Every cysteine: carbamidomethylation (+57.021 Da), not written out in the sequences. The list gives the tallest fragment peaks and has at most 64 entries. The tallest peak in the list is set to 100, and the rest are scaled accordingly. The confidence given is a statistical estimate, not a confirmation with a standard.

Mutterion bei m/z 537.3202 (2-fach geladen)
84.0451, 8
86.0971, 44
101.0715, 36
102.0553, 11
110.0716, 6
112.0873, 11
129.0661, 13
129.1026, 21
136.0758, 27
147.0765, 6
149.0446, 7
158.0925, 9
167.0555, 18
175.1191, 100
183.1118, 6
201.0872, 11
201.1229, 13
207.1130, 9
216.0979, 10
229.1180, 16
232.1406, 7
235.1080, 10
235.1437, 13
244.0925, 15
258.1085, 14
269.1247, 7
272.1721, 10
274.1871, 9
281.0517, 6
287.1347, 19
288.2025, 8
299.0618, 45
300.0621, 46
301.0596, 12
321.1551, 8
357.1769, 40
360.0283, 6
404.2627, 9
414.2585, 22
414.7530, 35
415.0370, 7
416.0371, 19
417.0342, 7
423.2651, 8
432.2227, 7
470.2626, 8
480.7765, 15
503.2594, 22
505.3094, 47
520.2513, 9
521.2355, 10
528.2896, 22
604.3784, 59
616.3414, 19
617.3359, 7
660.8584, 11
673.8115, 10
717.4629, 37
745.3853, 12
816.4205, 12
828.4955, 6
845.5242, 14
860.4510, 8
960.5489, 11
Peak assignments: 84.0451 [imm Q-17], 86.0971 [imm L/I], 101.0715 [imm Q], 112.0873 [imm R-17], 158.0925 [y1-17], 175.1191 [y1], 201.1229 [a2], 216.0979 [int DQ-28], 229.1180 [b2], 244.0925 [int DQ], 357.1769 [b3], 404.2627 [y3], 414.2585 [y7-18^2], 414.7530 [y7-17^2], 423.2651 [y7^2], 470.2626 [b4], 480.7765 [y8^2], 505.3094 [y4], 604.3784 [y5], 717.4629 [y6], 828.4955 [y7-17], 845.5242 [y7], 960.5489 [y8]
Match: LDQLVTTKR, confident, 99%
Mods: none | Chemical formula: C46H84N14O15 | Share of listed intensity explained: 51% | Backbone bonds with an ion: 7 of 8 | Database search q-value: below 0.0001 | Species: Frankia alni | Observed mass: 1072.626 Da

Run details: Derived from Frankia alni ACN14a. Sample details: strain: ACN14a. Protease for the digest: trypsin. Analysis was carried out on Q Exactive.